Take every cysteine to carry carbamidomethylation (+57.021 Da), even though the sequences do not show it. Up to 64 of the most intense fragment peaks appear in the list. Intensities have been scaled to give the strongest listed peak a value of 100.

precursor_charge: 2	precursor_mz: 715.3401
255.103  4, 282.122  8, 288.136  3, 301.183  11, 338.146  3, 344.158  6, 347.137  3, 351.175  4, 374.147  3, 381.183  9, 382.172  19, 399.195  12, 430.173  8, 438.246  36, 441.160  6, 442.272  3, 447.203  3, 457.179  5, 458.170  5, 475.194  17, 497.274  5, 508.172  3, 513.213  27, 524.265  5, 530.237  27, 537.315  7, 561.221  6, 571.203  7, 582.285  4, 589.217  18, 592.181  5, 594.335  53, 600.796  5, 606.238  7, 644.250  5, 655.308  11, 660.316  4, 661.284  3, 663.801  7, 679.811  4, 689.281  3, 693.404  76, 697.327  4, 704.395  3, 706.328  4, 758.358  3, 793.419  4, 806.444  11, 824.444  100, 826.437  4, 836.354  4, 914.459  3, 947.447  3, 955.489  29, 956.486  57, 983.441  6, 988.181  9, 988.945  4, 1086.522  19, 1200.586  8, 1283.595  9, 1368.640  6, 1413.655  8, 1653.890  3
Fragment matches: 301.183 -> y3 +GPK, 438.246 -> y4 +H, 537.315 -> y5 +V, 594.335 -> y6 +G, 693.404 -> y7 +V, 824.444 -> y8 +M, 955.489 -> y9 +M, 1086.522 -> y10 +M, 1200.586 -> y11 +N, 600.796 -> y11^2, 679.811 -> y13^2 +GT, 344.158 -> b4, 475.194 -> b5 +M, 606.238 -> b6 +M, 836.354 -> b8 +MV, 1283.595 -> y12-18, 457.179 -> b5-18, 458.170 -> b5-17, 589.217 -> b6-17, 447.203 -> a5, 706.328 -> parent-18^2, 288.136 -> int(MVG), 347.137 -> int(TNM), 351.175 -> int(GVHG), 508.172 -> int(NMMM)
First choice: AGTNMMMVGVHGPK
ID confidence: 99%
Mods: none
Calculated monoisotopic mass: 1428.6676 Da
Precursor mass error: -1.4 ppm
Matched intensity: 58%
From protein: Filamin-C (FLNC, Q14315)
Taxon: Homo sapiens
Measured neutral mass: 1428.666 Da
Stretches of unproven order: G2-T3, G12-K14

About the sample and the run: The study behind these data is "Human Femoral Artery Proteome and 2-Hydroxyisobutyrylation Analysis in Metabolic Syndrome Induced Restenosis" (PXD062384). Sample source (organism): Homo sapiens. Digested with trypsin. Analysis was carried out on timsTOF Pro. Charge deconvolution was applied to those fragments whose charge was readable.